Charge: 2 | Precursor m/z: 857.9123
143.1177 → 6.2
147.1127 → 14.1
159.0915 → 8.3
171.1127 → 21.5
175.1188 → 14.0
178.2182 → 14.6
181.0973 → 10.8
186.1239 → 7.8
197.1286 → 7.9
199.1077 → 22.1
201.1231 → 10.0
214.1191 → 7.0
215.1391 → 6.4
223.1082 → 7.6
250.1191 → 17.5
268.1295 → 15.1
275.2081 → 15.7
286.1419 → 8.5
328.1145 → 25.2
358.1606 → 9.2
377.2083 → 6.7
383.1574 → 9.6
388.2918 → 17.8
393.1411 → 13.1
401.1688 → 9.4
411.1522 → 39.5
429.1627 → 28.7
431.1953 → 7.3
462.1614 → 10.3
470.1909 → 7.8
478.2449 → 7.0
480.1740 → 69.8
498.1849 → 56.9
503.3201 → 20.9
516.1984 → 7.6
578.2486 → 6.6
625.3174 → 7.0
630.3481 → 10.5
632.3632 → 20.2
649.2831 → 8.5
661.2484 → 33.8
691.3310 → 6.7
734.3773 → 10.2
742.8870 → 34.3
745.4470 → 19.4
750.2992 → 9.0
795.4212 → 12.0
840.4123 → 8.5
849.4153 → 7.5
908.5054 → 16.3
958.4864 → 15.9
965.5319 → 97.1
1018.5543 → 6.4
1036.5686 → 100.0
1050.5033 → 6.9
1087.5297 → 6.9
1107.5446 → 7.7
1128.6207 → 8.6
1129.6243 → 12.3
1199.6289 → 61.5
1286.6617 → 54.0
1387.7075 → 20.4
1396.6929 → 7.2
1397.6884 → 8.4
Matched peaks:
147.1127 → y(1)
171.1127 → PT-28 internal
181.0973 → PT-18 internal
199.1077 → PT internal
268.1295 → PTS-18 internal
275.2081 → y(2)
286.1419 → PTS internal
328.1145 → b(3)
358.1606 → IED internal
388.2918 → y(3)
401.1688 → a(4)
411.1522 → b(4)-18
429.1627 → b(4)
498.1849 → b(5)-18
503.3201 → y(4)
516.1984 → b(5)
632.3632 → y(5)
661.2484 → b(6)-18
734.3773 → y(13)-17(2+)
742.8870 → y(13)(2+)
745.4470 → y(6)
750.2992 → b(7)
908.5054 → y(7)
965.5319 → y(8)
1018.5543 → y(9)-18
1036.5686 → y(9)
1199.6289 → y(10)
1286.6617 → y(11)
1387.7075 → y(12)
First choice: [Formyl]-SDPTSYAGYIEDLKK
Match probability: 0.90
Modifications: formylation on the N-terminus | Formula: C76H115N17O28 | Theoretical neutral mass: 1713.8097 Da | Precursor error: +0.2 ppm | Bond coverage: 13 of 14 | From protein: Sodium/potassium-transporting ATPase subunit beta-3 (ATP1B3, P54709) | Protein's organism: Homo sapiens | Observed mass: 1713.810 Da | Order taken from the database: S1-D2

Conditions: Origin (species): Homo sapiens. Conditions of this sample: strain: HEK-293T; material: cells; genotype: Flag-CDK4 overexpression; treatment: anti-Flag immunoprecipitation; time: 48 h after transfection; extract: Flag M2-agarose pull-down, SDS-PAGE. The protein sample was treated with trypsin for digestion. Instrument and fragmentation method: Orbitrap Fusion Lumos, HCD.